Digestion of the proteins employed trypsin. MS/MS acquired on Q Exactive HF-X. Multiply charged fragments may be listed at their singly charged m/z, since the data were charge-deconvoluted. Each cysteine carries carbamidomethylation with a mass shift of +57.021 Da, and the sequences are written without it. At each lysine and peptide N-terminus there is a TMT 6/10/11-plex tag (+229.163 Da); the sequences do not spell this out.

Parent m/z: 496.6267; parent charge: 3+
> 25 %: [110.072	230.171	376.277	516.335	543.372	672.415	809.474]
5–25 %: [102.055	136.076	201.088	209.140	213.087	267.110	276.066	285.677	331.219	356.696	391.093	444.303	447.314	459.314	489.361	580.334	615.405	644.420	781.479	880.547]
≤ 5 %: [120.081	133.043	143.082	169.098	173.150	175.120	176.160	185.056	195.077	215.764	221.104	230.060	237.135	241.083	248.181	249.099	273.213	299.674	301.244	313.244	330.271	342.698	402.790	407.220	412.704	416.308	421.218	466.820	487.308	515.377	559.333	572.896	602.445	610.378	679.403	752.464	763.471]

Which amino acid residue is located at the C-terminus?
Lysine (K).

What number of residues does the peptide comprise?
9 residues in total.

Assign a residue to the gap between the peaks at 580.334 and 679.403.
Between the peaks lies a gap of 99.069, matching valine (V), for which the residue mass is 99.068.

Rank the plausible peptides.
  TLVEHVGM(ox)K [very high, 99%]

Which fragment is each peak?
  376.277 y1
  580.334 y3
  679.403 y4
  331.219 b1
  444.303 b2
  543.372 b3
  672.415 b4
  809.474 b5
  459.314 y2-CH4SO
  516.335 y3-CH4SO
  615.405 y4-CH4SO
  752.464 y5-CH4SO
  416.308 a2
  515.377 a3
  644.420 a4
  781.479 a5
  209.140 HV-CO internal
  237.135 HV internal
  249.099 EH-H2O internal
  267.110 EH internal
  102.055 immonium E
  110.072 immonium H
  230.171 cleaved tag

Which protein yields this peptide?
Pumilio homolog 3 (PUM3, Q15397), residues 580 to 588.

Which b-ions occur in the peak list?
b1, b2, b3, b4 and b5.